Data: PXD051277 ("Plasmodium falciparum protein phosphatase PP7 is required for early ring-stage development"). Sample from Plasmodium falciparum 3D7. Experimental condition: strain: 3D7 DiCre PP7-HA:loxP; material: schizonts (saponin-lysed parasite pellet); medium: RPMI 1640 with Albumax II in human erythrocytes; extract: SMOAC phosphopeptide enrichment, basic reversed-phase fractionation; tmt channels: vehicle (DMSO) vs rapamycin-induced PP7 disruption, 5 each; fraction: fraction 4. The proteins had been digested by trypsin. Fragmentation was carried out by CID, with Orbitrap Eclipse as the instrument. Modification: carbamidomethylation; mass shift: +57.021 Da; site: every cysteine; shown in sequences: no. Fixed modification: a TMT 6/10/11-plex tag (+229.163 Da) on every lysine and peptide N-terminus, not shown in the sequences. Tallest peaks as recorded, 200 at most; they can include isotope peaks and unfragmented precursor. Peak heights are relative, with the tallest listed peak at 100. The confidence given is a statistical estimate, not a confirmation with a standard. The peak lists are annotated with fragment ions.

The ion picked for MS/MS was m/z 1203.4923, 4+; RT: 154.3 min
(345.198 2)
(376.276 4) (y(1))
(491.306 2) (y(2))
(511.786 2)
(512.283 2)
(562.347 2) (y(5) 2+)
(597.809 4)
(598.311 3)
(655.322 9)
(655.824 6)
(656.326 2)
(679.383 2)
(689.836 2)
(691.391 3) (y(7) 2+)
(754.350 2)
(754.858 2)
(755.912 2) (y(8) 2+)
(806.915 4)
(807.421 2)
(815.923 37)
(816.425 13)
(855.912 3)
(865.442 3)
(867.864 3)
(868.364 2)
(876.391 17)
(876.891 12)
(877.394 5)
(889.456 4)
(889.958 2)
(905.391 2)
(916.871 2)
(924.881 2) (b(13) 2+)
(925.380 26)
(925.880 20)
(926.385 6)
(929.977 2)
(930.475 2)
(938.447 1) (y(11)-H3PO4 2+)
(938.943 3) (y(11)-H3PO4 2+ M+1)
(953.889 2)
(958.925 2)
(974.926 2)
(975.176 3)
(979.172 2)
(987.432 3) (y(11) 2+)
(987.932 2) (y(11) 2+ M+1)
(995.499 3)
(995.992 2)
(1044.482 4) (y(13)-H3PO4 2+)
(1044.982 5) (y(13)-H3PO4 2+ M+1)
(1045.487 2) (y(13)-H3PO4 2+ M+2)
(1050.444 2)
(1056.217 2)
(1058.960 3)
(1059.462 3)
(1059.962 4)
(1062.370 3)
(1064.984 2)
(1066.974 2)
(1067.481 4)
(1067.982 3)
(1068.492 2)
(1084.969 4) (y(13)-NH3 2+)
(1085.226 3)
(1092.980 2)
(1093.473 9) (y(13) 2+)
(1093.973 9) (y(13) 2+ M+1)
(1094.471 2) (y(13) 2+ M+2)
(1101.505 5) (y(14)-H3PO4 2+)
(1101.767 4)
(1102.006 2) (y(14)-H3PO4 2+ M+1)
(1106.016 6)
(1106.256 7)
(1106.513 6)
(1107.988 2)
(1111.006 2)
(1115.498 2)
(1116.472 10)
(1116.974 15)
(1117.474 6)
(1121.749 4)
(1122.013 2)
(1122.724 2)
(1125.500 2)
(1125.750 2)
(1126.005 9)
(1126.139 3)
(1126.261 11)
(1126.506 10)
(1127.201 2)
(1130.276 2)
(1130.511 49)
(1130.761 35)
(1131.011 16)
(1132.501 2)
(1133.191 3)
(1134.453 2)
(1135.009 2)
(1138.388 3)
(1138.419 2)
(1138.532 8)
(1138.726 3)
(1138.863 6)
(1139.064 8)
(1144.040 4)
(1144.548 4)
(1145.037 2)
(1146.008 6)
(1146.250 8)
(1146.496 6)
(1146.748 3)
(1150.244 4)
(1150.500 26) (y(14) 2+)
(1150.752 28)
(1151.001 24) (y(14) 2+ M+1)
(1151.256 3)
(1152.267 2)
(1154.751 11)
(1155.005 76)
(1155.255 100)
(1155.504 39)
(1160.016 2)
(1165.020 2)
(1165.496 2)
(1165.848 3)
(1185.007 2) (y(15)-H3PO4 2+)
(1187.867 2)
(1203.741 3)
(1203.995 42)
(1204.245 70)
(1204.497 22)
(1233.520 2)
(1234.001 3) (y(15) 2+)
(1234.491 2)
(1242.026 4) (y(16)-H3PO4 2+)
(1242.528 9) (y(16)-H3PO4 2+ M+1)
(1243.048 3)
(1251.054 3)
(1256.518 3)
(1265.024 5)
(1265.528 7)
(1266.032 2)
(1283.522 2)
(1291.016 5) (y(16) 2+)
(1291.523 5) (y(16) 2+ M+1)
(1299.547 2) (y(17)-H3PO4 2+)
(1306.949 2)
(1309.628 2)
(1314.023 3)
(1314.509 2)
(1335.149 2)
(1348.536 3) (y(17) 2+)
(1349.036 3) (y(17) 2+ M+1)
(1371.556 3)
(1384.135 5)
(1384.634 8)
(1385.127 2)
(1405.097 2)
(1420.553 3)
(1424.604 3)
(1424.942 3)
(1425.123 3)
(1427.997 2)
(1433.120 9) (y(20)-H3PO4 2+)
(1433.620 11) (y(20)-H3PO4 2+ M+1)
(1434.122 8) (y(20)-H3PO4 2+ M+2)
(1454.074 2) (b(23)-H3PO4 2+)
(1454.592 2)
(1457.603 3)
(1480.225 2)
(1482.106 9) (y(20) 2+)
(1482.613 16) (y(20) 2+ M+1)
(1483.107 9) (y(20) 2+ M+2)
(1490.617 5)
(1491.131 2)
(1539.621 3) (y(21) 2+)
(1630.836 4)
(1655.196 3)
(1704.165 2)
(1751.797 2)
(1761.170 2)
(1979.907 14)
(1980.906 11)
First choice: NFLNFRGDDS(+79.97)EEDGPIDNS(+79.97)NPDS(+79.97)S(+79.97)EEEEFKQDK [low, 45%]